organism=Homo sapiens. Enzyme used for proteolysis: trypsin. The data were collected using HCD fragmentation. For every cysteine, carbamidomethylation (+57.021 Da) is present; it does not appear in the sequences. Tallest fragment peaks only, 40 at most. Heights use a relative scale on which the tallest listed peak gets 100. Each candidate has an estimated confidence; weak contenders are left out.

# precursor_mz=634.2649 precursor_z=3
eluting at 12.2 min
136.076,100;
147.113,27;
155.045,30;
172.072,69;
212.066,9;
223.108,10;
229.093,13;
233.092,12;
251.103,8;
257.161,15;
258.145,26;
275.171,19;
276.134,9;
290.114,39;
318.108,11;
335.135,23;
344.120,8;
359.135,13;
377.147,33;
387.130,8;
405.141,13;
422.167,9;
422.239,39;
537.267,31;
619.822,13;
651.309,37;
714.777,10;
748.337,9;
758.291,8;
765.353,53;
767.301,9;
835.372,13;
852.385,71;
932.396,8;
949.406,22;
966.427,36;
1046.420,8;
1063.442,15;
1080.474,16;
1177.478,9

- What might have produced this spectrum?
  GNYSGNNNNNSNNDFQK
How sure: high

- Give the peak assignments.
  136.076: Imm-Y; 147.113: y1; 155.045: b2-17; 172.072: b2; 223.108: int YS-28; 229.093: int NN; 233.092: int YS-18; 251.103: int YS; 257.161: y2-18; 258.145: y2-17; 275.171: y2; 276.134: int FQ; 318.108: b3-17; 335.135: b3; 344.120: int NND; 377.147: int NDF; 405.141: b4-17; 422.167: b4; 422.239: y3; 537.267: y4; 651.309: y5; 765.353: y6; 852.385: y7; 949.406: y8-17; 966.427: y8; 1063.442: y9-17; 1080.474: y9; 1177.478: y10-17

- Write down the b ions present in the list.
  b2, b3 and b4.